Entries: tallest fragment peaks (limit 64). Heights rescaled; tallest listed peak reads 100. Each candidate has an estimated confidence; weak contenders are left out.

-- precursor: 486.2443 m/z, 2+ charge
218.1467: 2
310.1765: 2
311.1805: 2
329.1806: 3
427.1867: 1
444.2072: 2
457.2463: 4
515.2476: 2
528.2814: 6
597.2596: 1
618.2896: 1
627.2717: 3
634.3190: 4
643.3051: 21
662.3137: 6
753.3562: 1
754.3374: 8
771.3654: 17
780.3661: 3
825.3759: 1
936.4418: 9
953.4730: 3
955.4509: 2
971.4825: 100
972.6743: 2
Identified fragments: 310.18 -> y2 +YK, 457.25 -> y3 +F, 528.28 -> y4 +A, 643.31 -> y5 +D, 771.37 -> y6 +Q, 329.18 -> b2 +K(+72.02)Q, 444.21 -> b3 +D, 515.25 -> b4 +A, 662.31 -> b5 +F, 825.38 -> b6 +Y, 753.36 -> y6-H2O, 754.34 -> y6-NH3, 427.19 -> b3-NH3, 634.32 -> a5, 971.48 -> precursor
Leading candidate: K(+72.02)QDAFYK
Probability correct: 0.90
Modified residues: lactylation on K1
Molecular formula: C45H66N10O14
Error: -2.0 ppm
Intensity explained: 87%
Bonds covered: 6 of 6
Protein: MICOS complex subunit Mic19 (Chchd3, Q9CRB9)
Protein positions: 136-142
Species: Mus musculus
Observed mass: 970.474 Da

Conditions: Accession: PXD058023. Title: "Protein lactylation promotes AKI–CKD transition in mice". Taxon: Mus musculus. Enzyme used for proteolysis: trypsin. MS/MS acquired on timsTOF Pro. Multiply charged fragments may be listed at their singly charged m/z, since the data were charge-deconvoluted.